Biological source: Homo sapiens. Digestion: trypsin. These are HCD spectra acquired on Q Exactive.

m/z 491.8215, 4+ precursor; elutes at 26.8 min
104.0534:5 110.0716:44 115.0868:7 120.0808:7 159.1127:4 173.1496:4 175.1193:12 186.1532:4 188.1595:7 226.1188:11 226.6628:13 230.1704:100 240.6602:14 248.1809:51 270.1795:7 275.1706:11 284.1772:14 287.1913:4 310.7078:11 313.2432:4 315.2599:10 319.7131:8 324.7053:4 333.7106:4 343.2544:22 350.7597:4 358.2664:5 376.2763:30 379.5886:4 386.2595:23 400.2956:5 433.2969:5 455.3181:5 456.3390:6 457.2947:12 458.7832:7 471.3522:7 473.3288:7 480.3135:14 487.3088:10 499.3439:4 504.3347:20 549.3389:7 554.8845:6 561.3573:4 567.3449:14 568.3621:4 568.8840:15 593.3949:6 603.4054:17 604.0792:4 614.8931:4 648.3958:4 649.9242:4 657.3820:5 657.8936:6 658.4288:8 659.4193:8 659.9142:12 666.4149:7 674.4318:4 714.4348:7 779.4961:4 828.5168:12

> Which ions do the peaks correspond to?
376.2763 y_1 +K(tmt)
504.3347 y_2 +Q
603.4054 y_3 +V
828.5168 y_5 +PQ
593.3949 y_6(2+) +K(tmt)
649.9242 y_7(2+) +L
343.2544 b_1 +(tmt)-L
480.3135 b_2 +H
240.6602 b_2(2+)
567.3449 b_3 +S
284.1772 b_3(2+)
666.4149 b_4 +V
333.7106 b_4(2+)
779.4961 b_5 +L
568.8840 b_6(2+) +K(tmt)
379.5886 b_6(3+)
358.2664 y_1-18
714.4348 y_4-17
549.3389 b_3-18
275.1706 b_3-18(2+)
648.3958 b_4-18
324.7053 b_4-18(2+)
315.2599 a_1
226.1188 int(PQ)
455.3181 int(K(tmt)P)
471.3522 int(LK(tmt))
110.0716 H immonium
230.1704 whole tag

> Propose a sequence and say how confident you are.
* (tmt)-LHSVLK(tmt)PQVQK(tmt) | 99%

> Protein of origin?
Synaptojanin-1 (SYNJ1, O43426), residues 347 to 357.

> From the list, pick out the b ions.
b1, b2, b3, b4, b5 and b6.

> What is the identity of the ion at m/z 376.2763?
m/z 376.2763, ion y_1, the last residue (K), charge 1+.